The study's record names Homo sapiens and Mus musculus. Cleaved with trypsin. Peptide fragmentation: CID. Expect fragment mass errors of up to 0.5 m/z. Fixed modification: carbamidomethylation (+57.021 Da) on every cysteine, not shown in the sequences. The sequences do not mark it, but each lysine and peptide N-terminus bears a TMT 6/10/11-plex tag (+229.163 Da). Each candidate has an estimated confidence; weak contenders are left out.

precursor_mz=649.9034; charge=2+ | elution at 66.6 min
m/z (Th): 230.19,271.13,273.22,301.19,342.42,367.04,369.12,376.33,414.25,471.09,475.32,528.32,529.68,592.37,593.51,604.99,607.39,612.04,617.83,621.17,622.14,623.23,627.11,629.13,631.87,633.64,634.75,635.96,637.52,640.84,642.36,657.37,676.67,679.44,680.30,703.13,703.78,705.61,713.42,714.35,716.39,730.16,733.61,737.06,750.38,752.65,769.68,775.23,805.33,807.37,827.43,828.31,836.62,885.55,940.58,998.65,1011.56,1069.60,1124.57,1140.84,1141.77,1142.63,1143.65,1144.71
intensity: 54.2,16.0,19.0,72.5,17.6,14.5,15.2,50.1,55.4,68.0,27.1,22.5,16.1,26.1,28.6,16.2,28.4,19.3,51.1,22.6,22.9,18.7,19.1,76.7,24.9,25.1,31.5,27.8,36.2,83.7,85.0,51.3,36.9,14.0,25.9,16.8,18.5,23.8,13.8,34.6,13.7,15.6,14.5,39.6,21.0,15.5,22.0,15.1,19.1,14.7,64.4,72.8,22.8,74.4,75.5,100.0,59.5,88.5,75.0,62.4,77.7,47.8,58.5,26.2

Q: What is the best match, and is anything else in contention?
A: ALGGEGLLALR, confident, 99%

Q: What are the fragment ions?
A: 998.65 (y10) | 642.36 (y6) | 640.84 (p-H2O++) | 940.58 (b8) | 1124.57 (b10) | 885.55 (y9) | 828.31 (y8) | 301.19 (b1) | 827.43 (b7) | 1011.56 (b9) | 414.25 (b2) | 657.37 (b5) | 714.35 (b6) | 528.32 (b4) | 273.22 (a1) | 271.13 (y2-NH3)

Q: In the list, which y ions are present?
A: y6, y8, y9 and y10.

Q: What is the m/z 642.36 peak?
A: That's y6 at m/z 642.36, in other words the last 6 residues (GLLALR), charge 1+.

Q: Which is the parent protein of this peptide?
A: tRNA (guanosine(18)-2'-O)-methyltransferase TARBP1 (Tarbp1, E9Q368, Mus musculus), residues 462 to 472.

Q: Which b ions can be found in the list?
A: b1, b2, b4, b5, b6, b7, b8, b9 and b10.